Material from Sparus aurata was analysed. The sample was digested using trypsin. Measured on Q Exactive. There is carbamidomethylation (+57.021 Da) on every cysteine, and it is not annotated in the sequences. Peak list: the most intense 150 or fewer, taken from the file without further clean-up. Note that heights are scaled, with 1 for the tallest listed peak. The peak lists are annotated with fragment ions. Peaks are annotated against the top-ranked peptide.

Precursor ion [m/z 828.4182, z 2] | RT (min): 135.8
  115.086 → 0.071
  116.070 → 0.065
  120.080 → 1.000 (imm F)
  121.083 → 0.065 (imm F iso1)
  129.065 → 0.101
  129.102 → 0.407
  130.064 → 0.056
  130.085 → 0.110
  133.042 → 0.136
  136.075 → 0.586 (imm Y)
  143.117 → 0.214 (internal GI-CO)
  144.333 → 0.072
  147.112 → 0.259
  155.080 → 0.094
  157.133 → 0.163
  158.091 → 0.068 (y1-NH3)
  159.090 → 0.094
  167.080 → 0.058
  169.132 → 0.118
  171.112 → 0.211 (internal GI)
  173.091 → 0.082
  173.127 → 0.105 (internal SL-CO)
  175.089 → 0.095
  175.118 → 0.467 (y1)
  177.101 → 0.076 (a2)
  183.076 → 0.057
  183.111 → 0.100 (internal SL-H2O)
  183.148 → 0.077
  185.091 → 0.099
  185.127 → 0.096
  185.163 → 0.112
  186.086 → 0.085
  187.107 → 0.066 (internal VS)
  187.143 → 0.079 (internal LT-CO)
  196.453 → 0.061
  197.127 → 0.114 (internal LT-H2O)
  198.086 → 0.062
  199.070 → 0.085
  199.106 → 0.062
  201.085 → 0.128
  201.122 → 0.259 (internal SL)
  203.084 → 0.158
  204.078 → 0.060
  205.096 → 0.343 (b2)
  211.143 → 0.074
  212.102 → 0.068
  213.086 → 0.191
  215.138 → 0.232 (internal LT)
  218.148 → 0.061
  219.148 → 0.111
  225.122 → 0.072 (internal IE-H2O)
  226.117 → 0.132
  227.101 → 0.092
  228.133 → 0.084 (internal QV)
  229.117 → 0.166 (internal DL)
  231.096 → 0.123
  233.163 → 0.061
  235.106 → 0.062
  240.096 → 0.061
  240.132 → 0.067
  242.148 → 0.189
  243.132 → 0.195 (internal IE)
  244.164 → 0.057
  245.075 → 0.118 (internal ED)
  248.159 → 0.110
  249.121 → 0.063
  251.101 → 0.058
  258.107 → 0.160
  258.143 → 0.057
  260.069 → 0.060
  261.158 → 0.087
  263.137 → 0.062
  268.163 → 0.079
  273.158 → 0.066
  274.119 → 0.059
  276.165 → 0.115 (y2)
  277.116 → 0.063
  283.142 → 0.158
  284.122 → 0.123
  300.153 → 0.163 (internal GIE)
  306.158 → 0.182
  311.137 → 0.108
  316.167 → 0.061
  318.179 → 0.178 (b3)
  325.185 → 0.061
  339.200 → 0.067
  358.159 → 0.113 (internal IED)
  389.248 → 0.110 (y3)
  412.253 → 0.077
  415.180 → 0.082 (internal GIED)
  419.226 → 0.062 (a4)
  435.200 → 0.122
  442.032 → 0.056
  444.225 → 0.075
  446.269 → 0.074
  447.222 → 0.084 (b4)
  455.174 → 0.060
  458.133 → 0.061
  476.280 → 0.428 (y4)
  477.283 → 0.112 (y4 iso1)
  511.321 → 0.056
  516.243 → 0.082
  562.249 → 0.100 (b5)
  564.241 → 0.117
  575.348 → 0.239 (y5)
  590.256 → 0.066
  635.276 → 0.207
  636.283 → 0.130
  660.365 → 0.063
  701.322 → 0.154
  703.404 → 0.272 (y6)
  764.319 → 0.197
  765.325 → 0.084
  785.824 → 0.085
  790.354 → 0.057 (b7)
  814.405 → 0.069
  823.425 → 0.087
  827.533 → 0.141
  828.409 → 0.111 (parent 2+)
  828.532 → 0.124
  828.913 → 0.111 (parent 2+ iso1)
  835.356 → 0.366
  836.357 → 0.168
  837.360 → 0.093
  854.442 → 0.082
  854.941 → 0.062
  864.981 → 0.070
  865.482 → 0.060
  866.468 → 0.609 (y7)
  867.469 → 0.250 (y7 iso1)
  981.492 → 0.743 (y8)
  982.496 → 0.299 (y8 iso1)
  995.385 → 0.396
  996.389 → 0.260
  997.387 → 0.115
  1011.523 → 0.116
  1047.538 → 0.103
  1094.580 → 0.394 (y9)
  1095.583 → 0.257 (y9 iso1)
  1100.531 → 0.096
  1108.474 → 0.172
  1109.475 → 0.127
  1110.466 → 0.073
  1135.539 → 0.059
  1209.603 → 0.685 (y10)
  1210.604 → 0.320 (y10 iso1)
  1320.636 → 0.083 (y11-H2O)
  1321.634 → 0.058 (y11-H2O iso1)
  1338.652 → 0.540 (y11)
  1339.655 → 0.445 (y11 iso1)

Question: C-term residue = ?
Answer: R (arginine).

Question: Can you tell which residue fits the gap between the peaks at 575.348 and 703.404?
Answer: The peaks are 128.056 apart, matching glutamine (Q) with residue mass 128.059.

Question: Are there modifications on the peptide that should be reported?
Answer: Modifications to report: none.

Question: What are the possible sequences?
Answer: {"FGIEDLDYQVSLTR": "99%"}

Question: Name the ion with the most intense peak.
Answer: m/z 120.080 is due to imm F, that is, the immonium ion of phenylalanine.